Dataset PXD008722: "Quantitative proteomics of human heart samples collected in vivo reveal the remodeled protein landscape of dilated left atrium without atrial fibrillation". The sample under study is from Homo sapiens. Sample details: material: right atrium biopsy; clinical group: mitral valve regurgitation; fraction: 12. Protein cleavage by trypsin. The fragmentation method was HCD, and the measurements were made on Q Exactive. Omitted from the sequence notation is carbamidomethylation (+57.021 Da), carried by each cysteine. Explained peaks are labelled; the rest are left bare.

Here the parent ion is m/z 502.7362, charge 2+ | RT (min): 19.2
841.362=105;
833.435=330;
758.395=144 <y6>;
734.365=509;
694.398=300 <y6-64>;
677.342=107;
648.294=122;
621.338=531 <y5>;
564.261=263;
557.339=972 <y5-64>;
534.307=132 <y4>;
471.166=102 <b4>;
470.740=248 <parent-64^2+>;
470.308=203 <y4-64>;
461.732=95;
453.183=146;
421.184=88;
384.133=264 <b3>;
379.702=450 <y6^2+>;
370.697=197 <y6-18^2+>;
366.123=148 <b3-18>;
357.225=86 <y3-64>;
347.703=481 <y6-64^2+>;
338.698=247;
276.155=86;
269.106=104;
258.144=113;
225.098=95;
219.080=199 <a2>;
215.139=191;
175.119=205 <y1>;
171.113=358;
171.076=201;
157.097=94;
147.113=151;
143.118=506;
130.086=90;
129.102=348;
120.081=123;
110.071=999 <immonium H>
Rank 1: DMHSLVM[Oxidation]R
Confidence in the match: 99%
Formula: C40H69N13O13S2
Theoretical neutral mass: 1003.4579 Da
Precursor error: -0.1 ppm
Matched intensity: 56%
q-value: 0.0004
Order taken from the database: D1-M2, L5-M7